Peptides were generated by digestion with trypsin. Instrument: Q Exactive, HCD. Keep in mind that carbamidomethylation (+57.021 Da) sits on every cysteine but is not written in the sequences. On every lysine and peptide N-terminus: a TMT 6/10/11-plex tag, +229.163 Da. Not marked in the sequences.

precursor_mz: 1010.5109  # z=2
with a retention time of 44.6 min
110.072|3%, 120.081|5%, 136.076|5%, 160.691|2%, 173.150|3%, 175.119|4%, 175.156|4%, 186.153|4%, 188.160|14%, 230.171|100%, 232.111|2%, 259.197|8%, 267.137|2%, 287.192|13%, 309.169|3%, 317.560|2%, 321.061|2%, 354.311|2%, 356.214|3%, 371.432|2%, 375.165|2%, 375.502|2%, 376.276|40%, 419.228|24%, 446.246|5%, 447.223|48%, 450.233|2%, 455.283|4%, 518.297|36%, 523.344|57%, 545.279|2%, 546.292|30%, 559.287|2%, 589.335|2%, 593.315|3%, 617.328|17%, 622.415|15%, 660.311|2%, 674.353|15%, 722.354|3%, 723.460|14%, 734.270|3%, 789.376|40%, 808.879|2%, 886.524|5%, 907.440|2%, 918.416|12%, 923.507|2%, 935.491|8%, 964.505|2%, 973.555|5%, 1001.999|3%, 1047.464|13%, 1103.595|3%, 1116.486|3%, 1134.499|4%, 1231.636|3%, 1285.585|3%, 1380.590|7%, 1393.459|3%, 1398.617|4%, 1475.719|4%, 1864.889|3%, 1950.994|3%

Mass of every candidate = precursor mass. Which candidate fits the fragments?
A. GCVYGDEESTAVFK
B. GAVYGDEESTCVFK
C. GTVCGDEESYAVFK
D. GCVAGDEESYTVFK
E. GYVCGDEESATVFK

Candidate D.

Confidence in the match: confident
Interpreted peaks: 120.081 imm(F) | 136.076 imm(Y) | 230.171 cleaved tag | 259.197 a1 | 287.192 b1 | 376.276 y1 | 419.228 a2 | 447.223 b2 | 518.297 a3 | 523.344 y2 | 546.292 b3 | 589.335 a4 | 617.328 b4 | 622.415 y3 | 674.353 b5 | 723.460 y4 | 789.376 b6 | 886.524 y5 | 918.416 b7 | 973.555 y6 | 1001.999 precursor-NH3 2+ | 1047.464 b8 | 1116.486 b9-H2O | 1134.499 b9 | 1231.636 y8 | 1380.590 b11-H2O | 1398.617 b11